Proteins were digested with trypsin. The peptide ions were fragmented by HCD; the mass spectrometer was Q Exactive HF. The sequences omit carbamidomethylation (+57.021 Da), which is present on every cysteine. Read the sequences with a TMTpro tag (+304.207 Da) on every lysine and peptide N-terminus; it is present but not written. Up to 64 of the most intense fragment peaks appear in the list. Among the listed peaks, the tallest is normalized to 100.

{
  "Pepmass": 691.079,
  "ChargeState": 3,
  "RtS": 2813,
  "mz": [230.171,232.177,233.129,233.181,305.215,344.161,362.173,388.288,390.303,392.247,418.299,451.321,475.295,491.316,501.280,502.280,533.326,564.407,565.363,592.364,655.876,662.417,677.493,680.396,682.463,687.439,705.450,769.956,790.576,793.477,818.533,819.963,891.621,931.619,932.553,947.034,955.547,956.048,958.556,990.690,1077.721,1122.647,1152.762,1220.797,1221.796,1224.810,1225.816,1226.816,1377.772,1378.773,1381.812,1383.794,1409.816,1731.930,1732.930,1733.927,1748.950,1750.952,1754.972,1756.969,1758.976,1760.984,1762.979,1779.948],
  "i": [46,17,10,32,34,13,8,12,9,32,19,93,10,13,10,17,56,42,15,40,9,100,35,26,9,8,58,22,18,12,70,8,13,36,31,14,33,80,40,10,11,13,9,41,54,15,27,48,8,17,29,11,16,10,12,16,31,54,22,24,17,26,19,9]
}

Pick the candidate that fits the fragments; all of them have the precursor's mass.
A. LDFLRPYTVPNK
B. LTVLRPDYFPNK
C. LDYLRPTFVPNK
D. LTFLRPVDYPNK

(A)
b and y ions matched: 12 for A, 5 for B, 8 for C and 5 for D.

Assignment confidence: 99%
Annotated peaks:
- cleaved tag, 305.215
- internal PYT-H2O, 344.161
- internal PYT, 362.173
- a1, 390.303
- b1, 418.299
- y1, 451.321
- b5 2+, 475.295
- b2, 533.326
- y2, 565.363
- b8 2+, 655.876
- y3, 662.417
- b3, 680.396
- y10 2+, 769.956
- b4, 793.477
- b5-NH3, 932.553
- y7, 1122.647
- a9, 1381.812
- b9, 1409.816